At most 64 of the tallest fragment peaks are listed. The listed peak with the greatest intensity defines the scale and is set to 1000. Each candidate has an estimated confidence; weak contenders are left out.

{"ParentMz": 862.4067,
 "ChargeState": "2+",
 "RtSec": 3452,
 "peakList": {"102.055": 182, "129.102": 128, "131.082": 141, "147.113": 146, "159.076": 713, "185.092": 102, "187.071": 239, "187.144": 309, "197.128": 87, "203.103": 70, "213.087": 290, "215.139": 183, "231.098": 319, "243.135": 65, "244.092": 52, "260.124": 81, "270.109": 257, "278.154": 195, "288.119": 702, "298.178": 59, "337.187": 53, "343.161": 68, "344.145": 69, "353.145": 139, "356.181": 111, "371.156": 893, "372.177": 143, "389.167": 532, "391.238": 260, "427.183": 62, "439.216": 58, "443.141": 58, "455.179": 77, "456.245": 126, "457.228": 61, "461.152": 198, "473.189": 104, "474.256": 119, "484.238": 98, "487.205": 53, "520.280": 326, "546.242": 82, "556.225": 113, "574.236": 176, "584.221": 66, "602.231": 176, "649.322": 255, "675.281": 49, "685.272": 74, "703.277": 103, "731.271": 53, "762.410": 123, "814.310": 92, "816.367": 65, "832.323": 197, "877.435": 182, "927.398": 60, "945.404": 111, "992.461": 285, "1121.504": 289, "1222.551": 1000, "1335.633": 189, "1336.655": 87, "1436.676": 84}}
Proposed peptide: TGETITEDDIEELMK
How sure: 99%
Modified residues: none
Formula: C71H118N16O31S
Monoisotopic mass: 1722.7870 Da
Precursor mass error: +6.9 ppm
Share of listed intensity explained: 78%
Backbone bonds with an ion: 13 of 14
Measured neutral mass: 1722.799 Da
Fragment annotation: 102.055 -> imm E; 129.102 -> y1-H2O; 131.082 -> a2; 147.113 -> y1; 159.076 -> b2; 187.071 -> int. GE; 187.144 -> int. TI-CO; 197.128 -> int. TI-H2O; 203.103 -> int. ET-CO; 213.087 -> int. ET-H2O; 215.139 -> int. TI; 231.098 -> int. ET; 243.135 -> int. IE; 260.124 -> a3; 270.109 -> b3-H2O; 278.154 -> y2; 288.119 -> b3; 344.145 -> int. DDI; 371.156 -> b4-H2O; 372.177 -> int. IEE; 389.167 -> b4; 391.238 -> y3; 439.216 -> y7^2; 461.152 -> int. TEDD; 473.189 -> int. EDDI; 484.238 -> b5-H2O; 487.205 -> int. DIEE; 520.280 -> y4; 649.322 -> y5; 762.410 -> y6; 877.435 -> y7; 992.461 -> y8; 1121.504 -> y9; 1222.551 -> y10; 1335.633 -> y11; 1436.676 -> y12

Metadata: The sample was obtained from Homo sapiens. Experimental condition: clinical group: histologically normal; time: adult; material: heart; extract: basic reversed-phase peptide fractionation; method: basic reversed-phase fractionation, LTQ Orbitrap Velos; fraction: 08. Fragmentation used: HCD.